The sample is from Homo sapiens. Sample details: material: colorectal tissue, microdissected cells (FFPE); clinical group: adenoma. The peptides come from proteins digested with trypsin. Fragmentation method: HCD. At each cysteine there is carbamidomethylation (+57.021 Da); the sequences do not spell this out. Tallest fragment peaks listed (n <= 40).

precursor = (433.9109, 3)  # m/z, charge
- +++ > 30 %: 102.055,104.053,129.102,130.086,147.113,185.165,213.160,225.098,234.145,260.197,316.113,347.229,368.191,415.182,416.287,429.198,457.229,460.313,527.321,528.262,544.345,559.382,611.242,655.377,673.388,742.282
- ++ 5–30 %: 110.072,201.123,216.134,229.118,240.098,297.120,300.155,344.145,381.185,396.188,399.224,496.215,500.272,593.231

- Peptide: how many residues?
  The peptide is 12 residues long.

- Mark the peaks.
  147.113 [y1]; 673.388 [y6]; 129.102 [y1-H2O]; 260.197 [y2]; 185.165 [a2]; 416.287 [y4]; 213.160 [b2]; 102.055 [imm. E]; 415.182 [int(VEDA)]; 655.377 [y6-H2O]; 316.113 [int(EDA)]; 528.262 [b5]; 527.321 [y5-NH3]; 130.086 [y1-NH3]; 544.345 [y5]; 457.229 [b4]; 300.155 [int(AVE)]; 344.145 [int(VED)]; 500.272 [a5]

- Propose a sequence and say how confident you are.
  IVEDAVEQGVLK (confidence 99%)

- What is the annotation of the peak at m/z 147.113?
  What appears at m/z 147.113 is y1, namely the last residue (K), charge 1+.

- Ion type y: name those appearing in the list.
  y1, y2, y4, y5 and y6.

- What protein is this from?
  D-glutamate cyclase, mitochondrial (DGLUCY, Q7Z3D6), residues 386 to 397.

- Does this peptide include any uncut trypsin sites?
  Zero missed sites.